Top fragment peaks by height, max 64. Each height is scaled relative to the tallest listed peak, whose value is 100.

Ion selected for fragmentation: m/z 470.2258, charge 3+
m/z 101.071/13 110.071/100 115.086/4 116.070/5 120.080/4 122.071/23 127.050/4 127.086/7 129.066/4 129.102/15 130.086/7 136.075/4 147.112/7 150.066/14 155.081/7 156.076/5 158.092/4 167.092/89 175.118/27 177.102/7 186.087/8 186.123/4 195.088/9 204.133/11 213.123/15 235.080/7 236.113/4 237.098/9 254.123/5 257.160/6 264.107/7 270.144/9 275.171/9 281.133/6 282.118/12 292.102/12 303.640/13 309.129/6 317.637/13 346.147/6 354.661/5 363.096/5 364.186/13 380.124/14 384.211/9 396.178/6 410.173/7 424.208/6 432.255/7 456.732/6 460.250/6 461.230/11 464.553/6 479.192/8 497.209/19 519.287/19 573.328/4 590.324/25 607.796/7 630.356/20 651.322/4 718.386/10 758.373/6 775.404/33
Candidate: H[+57.0215]SGTGHGQASSAVR
Reliability: tentative
Runners-up: [+57.0215]-HSGTGHGQASSAVR (tentative)
Localization is not certain.
Species: Homo sapiens
Peak labels for the leading candidate:
immonium Q	101.071
immonium H	110.071
y1-17	158.092
a1	167.092
y1	175.118
int. GQ	186.087
int. GH	195.088
a2	254.123
y2-17	257.160
b2-18	264.107
b2	282.118
b6^2	317.637
b7^2	346.147
b8^2	410.173
y4	432.255
y9^2	456.732
prec-17^3	464.553
b5-18	479.192
b5	497.209
y5	519.287
y6	590.324
y13^2	607.796
y7	718.386
y8-17	758.373
y8	775.404

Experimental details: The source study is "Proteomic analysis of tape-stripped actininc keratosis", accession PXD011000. The analysed material came from Homo sapiens. Conditions of this sample: material: tape-stripped skin stratum corneum; clinical group: normal skin. Enzyme used for proteolysis: trypsin. Setup: Q Exactive, HCD.